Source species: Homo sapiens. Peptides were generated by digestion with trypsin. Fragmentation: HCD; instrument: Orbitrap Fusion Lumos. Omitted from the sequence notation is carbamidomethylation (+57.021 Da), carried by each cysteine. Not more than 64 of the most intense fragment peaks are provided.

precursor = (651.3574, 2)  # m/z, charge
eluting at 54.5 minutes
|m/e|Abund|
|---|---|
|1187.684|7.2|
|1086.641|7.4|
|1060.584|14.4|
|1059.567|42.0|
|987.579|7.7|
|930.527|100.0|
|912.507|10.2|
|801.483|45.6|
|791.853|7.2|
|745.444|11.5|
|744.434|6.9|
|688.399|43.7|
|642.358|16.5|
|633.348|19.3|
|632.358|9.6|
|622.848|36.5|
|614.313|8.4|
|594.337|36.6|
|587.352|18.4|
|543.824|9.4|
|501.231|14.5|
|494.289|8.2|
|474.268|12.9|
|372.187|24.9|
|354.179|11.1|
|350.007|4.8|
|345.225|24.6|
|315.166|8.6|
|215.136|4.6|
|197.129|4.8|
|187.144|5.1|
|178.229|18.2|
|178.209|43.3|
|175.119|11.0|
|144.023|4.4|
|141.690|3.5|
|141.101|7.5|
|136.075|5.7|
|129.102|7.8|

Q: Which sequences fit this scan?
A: {"K[+114.0429]EELTLEGIR": 0.99}

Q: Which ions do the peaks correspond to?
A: 175.119 -> y1; 345.225 -> y3; 474.268 -> y4; 587.352 -> y5; 688.399 -> y6; 801.483 -> y7; 930.527 -> y8; 1059.567 -> y9; 372.187 -> b2; 501.231 -> b3; 614.313 -> b4; 912.507 -> y8-H2O; 354.179 -> b2-H2O; 642.358 -> parent-H2O 2+

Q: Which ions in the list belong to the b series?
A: b2, b3 and b4.

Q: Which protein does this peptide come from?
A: Eukaryotic initiation factor 4A-I (EIF4A1, P60842), residues 238 to 247.

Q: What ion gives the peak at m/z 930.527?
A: The ion observed at m/z 930.527 is y8. It represents the last 8 residues (ELTLEGIR), charge 1+.

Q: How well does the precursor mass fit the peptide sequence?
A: Theory gives m/z 651.3566; the error is then +1.2 ppm.